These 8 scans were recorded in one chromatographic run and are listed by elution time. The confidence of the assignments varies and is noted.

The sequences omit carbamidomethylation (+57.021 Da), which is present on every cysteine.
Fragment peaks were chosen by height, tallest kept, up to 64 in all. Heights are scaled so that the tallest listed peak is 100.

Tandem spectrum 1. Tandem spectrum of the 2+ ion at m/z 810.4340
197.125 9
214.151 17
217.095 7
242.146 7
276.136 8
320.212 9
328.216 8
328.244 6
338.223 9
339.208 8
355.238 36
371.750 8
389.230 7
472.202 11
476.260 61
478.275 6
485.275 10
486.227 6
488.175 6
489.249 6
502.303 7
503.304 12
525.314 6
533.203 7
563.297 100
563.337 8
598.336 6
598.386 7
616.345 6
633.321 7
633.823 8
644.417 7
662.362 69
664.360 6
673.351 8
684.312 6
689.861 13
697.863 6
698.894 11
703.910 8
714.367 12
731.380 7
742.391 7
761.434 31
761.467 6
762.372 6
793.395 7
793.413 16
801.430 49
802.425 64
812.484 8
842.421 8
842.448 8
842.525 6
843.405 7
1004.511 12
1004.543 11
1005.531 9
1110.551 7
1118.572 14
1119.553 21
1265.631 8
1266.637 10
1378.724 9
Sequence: QIIFNNEVVSPGFR
Estimated confidence: 99%
Close rivals: n/a
What each peak is: {"y5": 563.297, "y6": 662.362, "y4": 476.260, "precursor-H2O++": 801.430, "b3": 355.238, "y7": 761.434, "a2": 214.151, "y10": 1118.572, "y12++": 689.861, "y9": 1004.511, "y11 isotope": 1266.637, "b4-NH3": 485.275, "y12": 1378.724, "b7-NH3": 842.421, "y11++ isotope": 633.823, "y11": 1265.631, "b2": 242.146, "y11++": 633.321, "b4": 502.303, "int. IFNN": 489.249, "b5": 616.345, "b5-H2O": 598.336}

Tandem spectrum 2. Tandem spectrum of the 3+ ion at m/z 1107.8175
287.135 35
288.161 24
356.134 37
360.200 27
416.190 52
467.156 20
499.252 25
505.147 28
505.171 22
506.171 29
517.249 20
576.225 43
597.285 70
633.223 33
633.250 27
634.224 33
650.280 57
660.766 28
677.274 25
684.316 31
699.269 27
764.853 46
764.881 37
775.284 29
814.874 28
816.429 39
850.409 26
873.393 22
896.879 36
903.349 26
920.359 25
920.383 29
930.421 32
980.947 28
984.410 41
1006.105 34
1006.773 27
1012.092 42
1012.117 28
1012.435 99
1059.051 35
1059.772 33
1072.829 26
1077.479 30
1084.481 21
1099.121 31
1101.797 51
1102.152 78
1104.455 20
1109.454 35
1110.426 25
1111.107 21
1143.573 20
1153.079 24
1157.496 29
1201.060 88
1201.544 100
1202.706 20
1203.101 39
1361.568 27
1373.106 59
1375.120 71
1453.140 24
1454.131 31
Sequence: TWQCTDQPCLATCAVYGDGHYLTFDGQR as its M+1 isotope
Estimated confidence: 80%
Close rivals: n/a
What each peak is: {"y21++": 1201.060, "y10++": 597.285, "y24++": 1373.106, "b3": 416.190, "precursor-NH3+++": 1101.797, "y13++": 764.853, "b4": 576.225, "b6-NH3": 775.284, "int. QCTD isotope": 506.171, "y3": 360.200, "b11": 1361.568, "b7": 920.359, "b5": 677.274, "y25++": 1453.140, "int. QCTD": 505.171}

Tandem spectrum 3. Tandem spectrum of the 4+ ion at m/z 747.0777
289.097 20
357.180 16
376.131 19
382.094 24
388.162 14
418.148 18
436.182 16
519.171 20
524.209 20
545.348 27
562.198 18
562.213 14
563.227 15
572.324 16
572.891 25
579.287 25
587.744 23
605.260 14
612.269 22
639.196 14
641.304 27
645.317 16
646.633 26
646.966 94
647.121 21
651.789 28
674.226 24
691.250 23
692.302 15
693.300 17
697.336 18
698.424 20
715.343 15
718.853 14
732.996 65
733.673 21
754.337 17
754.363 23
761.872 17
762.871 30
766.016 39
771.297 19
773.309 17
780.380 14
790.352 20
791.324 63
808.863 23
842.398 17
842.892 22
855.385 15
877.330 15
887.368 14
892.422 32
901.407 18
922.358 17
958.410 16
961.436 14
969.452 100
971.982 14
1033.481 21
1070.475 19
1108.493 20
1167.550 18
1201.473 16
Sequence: WSCQEVPCPGTCSVLGGAHFSTFDER as its M+1 isotope
Estimated confidence: 85%
Close rivals: n/a
What each peak is: {"y18++": 969.452, "y18+++ isotope": 646.966, "y16++": 892.422, "y18+++": 646.633, "b5-NH3": 674.226, "b5": 691.250, "y11++": 612.269, "int. SCQ": 376.131, "y7": 901.407, "y6": 754.337, "y14++": 761.872, "b10": 1201.473, "int. QEV": 357.180, "b4": 562.213, "b7": 887.368}

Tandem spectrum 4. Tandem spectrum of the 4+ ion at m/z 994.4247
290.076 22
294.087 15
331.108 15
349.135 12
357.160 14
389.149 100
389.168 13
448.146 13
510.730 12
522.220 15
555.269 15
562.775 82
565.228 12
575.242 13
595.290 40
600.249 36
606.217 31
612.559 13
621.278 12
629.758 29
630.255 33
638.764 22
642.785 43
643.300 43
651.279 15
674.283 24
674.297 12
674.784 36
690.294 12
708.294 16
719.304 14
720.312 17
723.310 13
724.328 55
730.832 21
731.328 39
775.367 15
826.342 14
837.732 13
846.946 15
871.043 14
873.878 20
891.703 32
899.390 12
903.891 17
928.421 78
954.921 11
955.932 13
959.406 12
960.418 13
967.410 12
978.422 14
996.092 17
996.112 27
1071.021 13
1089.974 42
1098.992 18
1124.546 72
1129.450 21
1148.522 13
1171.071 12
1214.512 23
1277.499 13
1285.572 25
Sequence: CEVPGGPESDTFAISCETQICSTYCPVGFEYQER as its M+1 isotope
Estimated confidence: 85%
Close rivals: CEVPGGPESDTFAISCETQ(deam)ICSTYCPVGFEYQER 5%
What each peak is under the best match: {"b3": 389.149, "y9++": 562.775, "y7": 928.421, "y9": 1124.546, "y5": 724.328, "y10++": 642.785, "y4": 595.290, "b6": 600.249, "b2": 290.076, "b11": 1129.450, "int. CPV": 357.160, "b8": 826.342, "y15++": 954.921}

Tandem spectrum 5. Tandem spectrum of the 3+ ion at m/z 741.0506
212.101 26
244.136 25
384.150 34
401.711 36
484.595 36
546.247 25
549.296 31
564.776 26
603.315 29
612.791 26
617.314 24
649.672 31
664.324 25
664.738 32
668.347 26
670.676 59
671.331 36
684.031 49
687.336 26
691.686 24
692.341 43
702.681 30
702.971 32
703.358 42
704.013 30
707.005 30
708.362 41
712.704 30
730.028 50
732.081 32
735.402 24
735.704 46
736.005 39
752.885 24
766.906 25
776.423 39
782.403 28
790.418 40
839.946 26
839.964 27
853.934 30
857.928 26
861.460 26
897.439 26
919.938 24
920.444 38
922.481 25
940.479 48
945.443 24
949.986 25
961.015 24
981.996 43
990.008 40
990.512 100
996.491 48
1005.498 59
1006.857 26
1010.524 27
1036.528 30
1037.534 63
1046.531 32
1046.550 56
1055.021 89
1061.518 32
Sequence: IVCLVLDKSGSM(ox)ATGN(deam)RLNR
Estimated confidence: 25%
Close rivals: IVCLVLDKSGSM(ox)ATGNRLN(deam)R 20%; IVCLVLDKSGSM(ox)ATGNRLNR as its M+1 isotope 5%
What each peak is under the best match: {"y18-NH3++": 996.491, "y19+++": 703.358, "b13-NH3++": 687.336}

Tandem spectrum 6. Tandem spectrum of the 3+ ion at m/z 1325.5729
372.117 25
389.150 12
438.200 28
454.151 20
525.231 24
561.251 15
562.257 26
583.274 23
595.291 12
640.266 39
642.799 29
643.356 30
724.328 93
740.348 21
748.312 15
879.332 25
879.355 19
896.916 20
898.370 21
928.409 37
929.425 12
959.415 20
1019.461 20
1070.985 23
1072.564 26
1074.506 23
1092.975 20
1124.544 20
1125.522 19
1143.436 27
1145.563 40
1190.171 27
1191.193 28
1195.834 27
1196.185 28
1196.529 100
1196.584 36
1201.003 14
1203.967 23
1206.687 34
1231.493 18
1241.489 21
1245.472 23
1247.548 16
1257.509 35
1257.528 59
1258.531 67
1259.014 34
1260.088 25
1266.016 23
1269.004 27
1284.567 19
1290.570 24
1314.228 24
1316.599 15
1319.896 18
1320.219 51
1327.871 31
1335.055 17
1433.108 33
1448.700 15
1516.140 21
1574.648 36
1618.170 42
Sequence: CEVPGGPQSDTFAISCETQICSTYCPVGFEYQER as its M+2 isotope
Estimated confidence: 65%
Close rivals: CEVPGGPESDTFAISCETQICSTYCPVGFEYQER as its M+1 isotope 20%
What each peak is under the best match: {"y5": 724.328, "y20++": 1257.528, "y7": 928.409, "y26++": 1574.648, "y10++": 642.799, "y14++": 898.370, "y9": 1124.544, "y10": 1284.567, "b3": 389.150, "y4": 595.291}

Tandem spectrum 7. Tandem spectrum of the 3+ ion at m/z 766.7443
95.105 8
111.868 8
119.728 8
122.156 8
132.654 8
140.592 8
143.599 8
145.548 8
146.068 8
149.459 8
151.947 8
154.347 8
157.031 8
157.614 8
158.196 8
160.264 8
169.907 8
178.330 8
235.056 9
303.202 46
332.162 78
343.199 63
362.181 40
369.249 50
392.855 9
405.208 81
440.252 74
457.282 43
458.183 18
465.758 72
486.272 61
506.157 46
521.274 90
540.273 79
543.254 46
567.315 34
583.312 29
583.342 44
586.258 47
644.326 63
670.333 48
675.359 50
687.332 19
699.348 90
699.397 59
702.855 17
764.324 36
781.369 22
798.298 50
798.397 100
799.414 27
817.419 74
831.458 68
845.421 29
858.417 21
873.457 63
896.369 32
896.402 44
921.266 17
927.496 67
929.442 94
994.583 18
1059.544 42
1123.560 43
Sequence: TIQLPFSQSGVLVEQSSSYVK as its M+1 isotope
Estimated confidence: 80%
Close rivals: n/a
What each peak is: {"y7": 798.397, "b3": 343.199, "y6": 670.333, "b10": 1059.544, "y5": 583.312, "y15++": 799.414, "y7-NH3": 781.369}

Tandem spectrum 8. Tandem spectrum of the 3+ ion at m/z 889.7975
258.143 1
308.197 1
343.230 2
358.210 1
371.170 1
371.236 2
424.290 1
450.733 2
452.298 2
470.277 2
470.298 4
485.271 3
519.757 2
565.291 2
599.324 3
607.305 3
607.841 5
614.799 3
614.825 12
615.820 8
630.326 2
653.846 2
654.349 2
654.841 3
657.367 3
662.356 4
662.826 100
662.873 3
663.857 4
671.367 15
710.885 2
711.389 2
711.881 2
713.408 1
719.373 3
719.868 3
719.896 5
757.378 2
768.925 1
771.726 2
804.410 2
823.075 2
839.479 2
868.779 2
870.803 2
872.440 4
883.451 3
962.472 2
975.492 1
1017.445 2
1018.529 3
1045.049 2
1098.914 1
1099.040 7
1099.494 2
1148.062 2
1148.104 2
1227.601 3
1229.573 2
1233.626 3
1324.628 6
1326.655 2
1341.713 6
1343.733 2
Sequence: TVGLVCLNKDQLPPICYNYEIR as its M+2 isotope
Estimated confidence: 90%
Close rivals: n/a
What each peak is: {"y10++": 662.826, "b12++": 671.367, "b11++": 614.825, "y10": 1324.628, "b12": 1341.713, "b13++": 719.896, "b5": 470.298, "b12-H2O++": 662.356, "y16++": 1018.529, "precursor-NH3+++": 883.451, "y9": 1227.601, "int. KDQL": 485.271, "y11++": 719.373, "b4": 371.236, "b13-NH3++": 711.389, "b6": 630.326, "y18++": 1148.062, "y7": 1017.445, "b13-H2O++": 710.885, "b3": 258.143, "int. LPP": 308.197}

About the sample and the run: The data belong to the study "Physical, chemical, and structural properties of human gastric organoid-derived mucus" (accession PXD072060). Organisms in this study: Homo sapiens and Sus scrofa domesticus. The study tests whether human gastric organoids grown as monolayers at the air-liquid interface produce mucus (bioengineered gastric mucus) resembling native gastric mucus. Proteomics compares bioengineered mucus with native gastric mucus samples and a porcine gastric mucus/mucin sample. The protease used was trypsin. Acquisition was done on Bruker Daltonics timsTOF series.